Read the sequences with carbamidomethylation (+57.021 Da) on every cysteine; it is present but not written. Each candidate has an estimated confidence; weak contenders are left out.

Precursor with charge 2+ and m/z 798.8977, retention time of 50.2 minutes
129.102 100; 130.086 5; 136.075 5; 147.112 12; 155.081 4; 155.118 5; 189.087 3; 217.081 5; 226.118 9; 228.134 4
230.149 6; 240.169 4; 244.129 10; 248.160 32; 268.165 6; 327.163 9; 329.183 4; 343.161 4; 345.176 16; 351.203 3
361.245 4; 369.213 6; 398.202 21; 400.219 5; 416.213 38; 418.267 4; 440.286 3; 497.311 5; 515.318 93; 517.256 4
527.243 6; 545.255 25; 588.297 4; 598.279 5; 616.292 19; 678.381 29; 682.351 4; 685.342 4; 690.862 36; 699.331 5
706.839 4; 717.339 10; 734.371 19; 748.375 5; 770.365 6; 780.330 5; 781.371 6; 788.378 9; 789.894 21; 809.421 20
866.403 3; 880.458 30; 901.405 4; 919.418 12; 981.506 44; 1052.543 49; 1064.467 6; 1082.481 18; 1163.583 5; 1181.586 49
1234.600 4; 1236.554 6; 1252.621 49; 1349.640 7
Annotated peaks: 129.102 y1-H2O; 130.086 y1-NH3; 136.075 Y immonium; 147.112 y1; 155.081 internal PG; 189.087 a2; 217.081 b2; 230.149 y2-H2O; 244.129 internal DK; 248.160 y2; 268.165 internal PGI; 327.163 b3-H2O; 329.183 internal KAE; 345.176 b3; 361.245 y3; 369.213 internal PGIT; 398.202 b4-H2O; 400.219 internal KAEA; 416.213 b4; 418.267 y4; 497.311 y5-H2O; 515.318 y5; 527.243 b5-H2O; 545.255 b5; 588.297 a6; 598.279 b6-H2O; 616.292 b6; 678.381 y6; 682.351 y13-NH3^2; 690.862 y13^2; 699.331 b7-H2O; 717.339 b7; 748.375 y14^2; 770.365 b8-H2O; 788.378 b8; 789.894 parent-H2O^2; 809.421 y7; 880.458 y8; 901.405 b9-H2O; 919.418 b9; 981.506 y9; 1052.543 y10; 1064.467 b10-H2O; 1082.481 b10; 1163.583 y11-H2O; 1181.586 y11; 1236.554 b12; 1252.621 y12; 1349.640 b13
Plausible peptides:
1) TDKAEATAMYPGITK (99%)
Molecular formula: C69H113N17O24S | Calculated monoisotopic mass: 1595.7865 Da | Mass error: -3.5 ppm | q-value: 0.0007 | Measured neutral mass: 1595.781 Da | Cleavage: one end was not made by the enzyme | Order not fixed by the main ion series: none

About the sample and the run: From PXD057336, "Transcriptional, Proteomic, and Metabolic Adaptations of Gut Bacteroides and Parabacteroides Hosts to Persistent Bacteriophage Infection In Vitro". Proteolysis was carried out with trypsin. Acquired on Orbitrap Exploris 480 with HCD.